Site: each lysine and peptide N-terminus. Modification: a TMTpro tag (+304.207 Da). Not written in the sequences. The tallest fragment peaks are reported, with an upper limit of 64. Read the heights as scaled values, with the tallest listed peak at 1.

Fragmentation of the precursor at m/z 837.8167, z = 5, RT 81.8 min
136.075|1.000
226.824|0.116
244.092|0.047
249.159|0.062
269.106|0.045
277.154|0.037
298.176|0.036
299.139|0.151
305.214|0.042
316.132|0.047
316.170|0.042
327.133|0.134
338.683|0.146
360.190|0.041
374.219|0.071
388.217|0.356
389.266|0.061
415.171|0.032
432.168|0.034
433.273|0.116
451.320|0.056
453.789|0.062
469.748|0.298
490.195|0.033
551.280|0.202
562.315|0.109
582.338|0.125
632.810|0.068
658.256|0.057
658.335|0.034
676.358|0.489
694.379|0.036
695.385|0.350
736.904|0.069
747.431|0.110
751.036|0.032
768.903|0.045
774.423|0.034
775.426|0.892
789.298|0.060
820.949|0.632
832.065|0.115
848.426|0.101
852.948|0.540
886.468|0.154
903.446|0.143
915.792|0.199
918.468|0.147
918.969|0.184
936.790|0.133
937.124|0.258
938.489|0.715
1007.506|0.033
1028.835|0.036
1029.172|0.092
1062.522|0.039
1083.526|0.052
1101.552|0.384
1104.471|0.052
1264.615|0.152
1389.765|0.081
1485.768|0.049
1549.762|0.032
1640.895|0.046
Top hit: QENVYYYITTLNENYHMPAM(ox)PEGAEEGIRK [0.99]
Elemental formula: C173[13C]14H284N42[15N]4O58S2 | Calculated mass: 4184.0480 Da | Share of listed intensity explained: 76% | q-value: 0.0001 | Neutral mass: 4184.047 Da | Residues whose order the peaks leave open: T9-Y15, P18-A19, P21-E22, G23-E25, G27-R29
Ion assignments: 136.075 [imm(Y)], 244.092 [int EN], 249.159 [int YI-CO], 269.106 [int HM], 277.154 [int YI], 299.139 [int YY-CO], 305.214 [cleaved tag], 316.132 [int PAM(ox)], 327.133 [int YY], 389.266 [y4++], 415.171 [int NYH], 432.168 [int YHM], 433.273 [b1], 451.320 [y1], 453.789 [y5++], 490.195 [int YYY], 562.315 [b2], 582.338 [y8++], 658.335 [y15+++], 676.358 [b3], 695.385 [y10++], 736.904 [y11-CH4SO++], 747.431 [a4], 768.903 [y11++], 775.426 [b4], 820.949 [y13-CH4SO++], 852.948 [y13++], 886.468 [y14-CH4SO++], 918.468 [y14++], 918.969 [y14++ isotope], 936.790 [y22+++], 937.124 [y22+++ isotope], 938.489 [b5], 1028.835 [y24+++], 1029.172 [y24+++ isotope], 1101.552 [b6], 1264.615 [b7], 1389.765 [y10], 1640.895 [y13-CH4SO]

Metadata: The proteins were cleaved with trypsin. Note that the instrument was Orbitrap Fusion Lumos.